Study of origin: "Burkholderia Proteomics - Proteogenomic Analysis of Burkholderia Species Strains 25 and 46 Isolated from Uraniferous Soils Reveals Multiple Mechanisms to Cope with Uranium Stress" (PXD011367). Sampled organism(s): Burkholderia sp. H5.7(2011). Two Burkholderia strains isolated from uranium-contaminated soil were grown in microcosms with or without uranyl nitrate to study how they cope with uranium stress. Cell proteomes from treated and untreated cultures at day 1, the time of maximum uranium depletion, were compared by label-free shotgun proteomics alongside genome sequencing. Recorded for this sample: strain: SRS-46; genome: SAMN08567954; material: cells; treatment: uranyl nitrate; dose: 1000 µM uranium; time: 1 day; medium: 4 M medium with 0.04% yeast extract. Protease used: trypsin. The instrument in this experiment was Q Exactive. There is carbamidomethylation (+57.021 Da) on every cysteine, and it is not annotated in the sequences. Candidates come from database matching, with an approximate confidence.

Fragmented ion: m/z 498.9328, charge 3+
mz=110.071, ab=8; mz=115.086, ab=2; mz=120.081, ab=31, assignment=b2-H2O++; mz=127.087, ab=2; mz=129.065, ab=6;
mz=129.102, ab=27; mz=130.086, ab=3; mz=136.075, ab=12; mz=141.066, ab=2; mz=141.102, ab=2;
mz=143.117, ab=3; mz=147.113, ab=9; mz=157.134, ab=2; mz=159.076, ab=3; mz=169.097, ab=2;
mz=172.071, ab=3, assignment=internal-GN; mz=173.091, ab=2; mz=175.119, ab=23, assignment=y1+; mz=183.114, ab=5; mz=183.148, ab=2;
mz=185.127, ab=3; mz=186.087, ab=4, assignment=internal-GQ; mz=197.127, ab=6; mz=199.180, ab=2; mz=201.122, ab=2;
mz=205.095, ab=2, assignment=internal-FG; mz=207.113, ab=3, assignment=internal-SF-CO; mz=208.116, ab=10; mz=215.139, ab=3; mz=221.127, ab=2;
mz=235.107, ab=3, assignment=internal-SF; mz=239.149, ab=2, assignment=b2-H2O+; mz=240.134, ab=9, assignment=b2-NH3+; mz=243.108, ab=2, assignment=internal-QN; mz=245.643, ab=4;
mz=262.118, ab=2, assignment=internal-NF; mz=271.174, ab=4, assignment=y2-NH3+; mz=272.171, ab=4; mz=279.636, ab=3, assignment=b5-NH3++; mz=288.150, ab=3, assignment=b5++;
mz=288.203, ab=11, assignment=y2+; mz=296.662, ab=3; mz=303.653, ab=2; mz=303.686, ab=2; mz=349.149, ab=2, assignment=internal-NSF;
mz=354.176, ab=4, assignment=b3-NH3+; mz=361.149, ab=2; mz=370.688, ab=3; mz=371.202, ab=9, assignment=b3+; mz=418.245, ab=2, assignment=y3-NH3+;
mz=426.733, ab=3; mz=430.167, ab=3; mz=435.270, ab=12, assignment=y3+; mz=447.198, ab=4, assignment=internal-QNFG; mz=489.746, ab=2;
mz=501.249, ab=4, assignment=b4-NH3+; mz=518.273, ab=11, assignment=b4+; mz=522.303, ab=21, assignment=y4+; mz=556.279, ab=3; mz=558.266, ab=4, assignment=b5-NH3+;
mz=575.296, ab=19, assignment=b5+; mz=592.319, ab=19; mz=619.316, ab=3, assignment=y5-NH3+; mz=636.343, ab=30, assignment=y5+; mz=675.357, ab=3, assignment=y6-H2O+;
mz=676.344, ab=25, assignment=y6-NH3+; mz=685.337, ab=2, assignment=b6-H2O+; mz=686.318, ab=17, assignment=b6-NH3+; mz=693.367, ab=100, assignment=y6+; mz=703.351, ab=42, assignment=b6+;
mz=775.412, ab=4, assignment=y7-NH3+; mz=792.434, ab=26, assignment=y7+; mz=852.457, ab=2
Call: KQNFGQVGNSFIR
Est. probability: 0.99
Other candidates: none
Formula: C66H103N21O19
Share of listed intensity explained: 72%
Bonds covered: 10 of 12